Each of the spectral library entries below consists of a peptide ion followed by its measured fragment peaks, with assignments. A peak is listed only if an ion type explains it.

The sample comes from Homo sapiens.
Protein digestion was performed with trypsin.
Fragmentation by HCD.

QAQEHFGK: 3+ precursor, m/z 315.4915
101.0709 29 a(1)+
102.0549 21 immonium E
110.0712 66 immonium H
120.0808 36 immonium F
129.1022 100 y(1)-H2O+
130.0863 63 y(1)-NH3+
147.1128 78 y(1)+
183.0764 20 b(2)-NH3+
186.1249 8 y(2)-H2O+
187.1085 7 y(2)-NH3+
200.1036 9 b(2)+
204.1343 39 y(2)+
244.6346 12 y(4)++
285.1361 10 int(HF)
288.6295 14 b(5)-H2O++
300.1495 13 y(5)-H2O++
309.4883 29 p-H2O+++
310.1521 9 b(3)-H2O+
351.2024 34 y(3)+
364.1825 10 y(6)-H2O++
364.6725 47 y(6)-NH3++
399.6830 9 b(7)++
439.1947 12 b(4)-H2O+
488.2627 10 y(4)+
576.2526 9 b(5)-H2O+
617.3066 10 y(5)+
728.3364 8 y(6)-NH3+
Confidence: 99%

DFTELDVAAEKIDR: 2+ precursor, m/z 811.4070
120.0807 22 immonium F
175.1190 44 y(1)+
213.0874 14 int(TE-H2O)
231.0973 27 int(TE)
235.1075 50 a(2)+
263.1024 34 b(2)+
290.1433 17 y(2)+
346.1400 28 b(3)-H2O+
364.1546 25 b(3)+
403.2304 13 y(3)+
459.2070 26 int(TELD)
475.1824 32 b(4)-H2O+
493.1919 28 b(4)+
606.2837 15 b(5)+
680.3562 27 y(12)++
731.4099 56 y(6)+
802.4480 100 y(7)+
901.5079 44 y(8)+
1016.5334 77 y(9)+
1129.6112 36 y(10)+
1258.6670 26 y(11)+
Confidence: 99%